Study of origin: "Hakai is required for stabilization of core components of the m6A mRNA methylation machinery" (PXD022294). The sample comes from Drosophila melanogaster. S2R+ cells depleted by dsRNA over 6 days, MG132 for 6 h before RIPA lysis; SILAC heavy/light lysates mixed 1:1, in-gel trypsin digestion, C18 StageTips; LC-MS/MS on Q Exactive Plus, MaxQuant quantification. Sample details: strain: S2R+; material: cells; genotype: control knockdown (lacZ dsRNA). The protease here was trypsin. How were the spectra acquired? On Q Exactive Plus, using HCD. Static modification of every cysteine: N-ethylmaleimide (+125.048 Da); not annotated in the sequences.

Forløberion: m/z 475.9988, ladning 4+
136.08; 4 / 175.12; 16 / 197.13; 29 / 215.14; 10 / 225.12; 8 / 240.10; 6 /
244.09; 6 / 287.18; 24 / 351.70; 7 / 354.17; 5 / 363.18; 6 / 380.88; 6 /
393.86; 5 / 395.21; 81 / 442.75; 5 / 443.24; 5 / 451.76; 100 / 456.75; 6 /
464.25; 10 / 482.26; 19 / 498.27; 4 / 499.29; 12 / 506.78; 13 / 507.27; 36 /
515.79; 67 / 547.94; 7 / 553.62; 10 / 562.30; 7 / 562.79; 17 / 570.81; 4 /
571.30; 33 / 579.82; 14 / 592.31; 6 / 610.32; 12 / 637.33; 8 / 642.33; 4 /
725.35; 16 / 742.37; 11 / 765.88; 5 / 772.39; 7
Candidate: ELKEQDQQLSELRER
Conf.: 0.99
Close rivals: none
Mods: none
Chemical formula: C78H133N25O30
Theoretical neutral mass: 1899.9650 Da
Precursor mass error: +0.6 ppm
Cleavages seen: 10 of 14
From protein: Golgin-245 (Golgin245, Q9W1R3)
Location: 978-992
Protein's organism: Drosophila melanogaster
Observed mass: 1899.966 Da
Residues the ladder does not order: E1-L2, E4-Q5, L12-E14
Identified fragments:
136.08; 4 [?] / 175.12; 16 [y1] / 197.13; 29 [?] / 215.14; 10 [a2] / 225.12; 8 [b2-H2O] / 240.10; 6 [?] /
244.09; 6 [QD internal] / 287.18; 24 [y4^2] / 351.70; 7 [y5^2] / 354.17; 5 [?] / 363.18; 6 [b6-H2O^2] / 380.88; 6 [?] /
393.86; 5 [?] / 395.21; 81 [y6^2] / 442.75; 5 [y7-H2O^2] / 443.24; 5 [y3-NH3] / 451.76; 100 [y7^2] / 456.75; 6 [?] /
464.25; 10 [?] / 482.26; 19 [b4-H2O] / 498.27; 4 [?] / 499.29; 12 [LKEQ internal] / 506.78; 13 [y8-H2O^2] / 507.27; 36 [y8-NH3^2] /
515.79; 67 [y8^2] / 547.94; 7 [?] / 553.62; 10 [y13^3] / 562.30; 7 [?] / 562.79; 17 [?] / 570.81; 4 [y9-H2O^2] /
571.30; 33 [y9-NH3^2] / 579.82; 14 [y9^2] / 592.31; 6 [?] / 610.32; 12 [b5-H2O] / 637.33; 8 [y10^2] / 642.33; 4 [?] /
725.35; 16 [b6-H2O] / 742.37; 11 [?] / 765.88; 5 [y12^2] / 772.39; 7 [y6-NH3]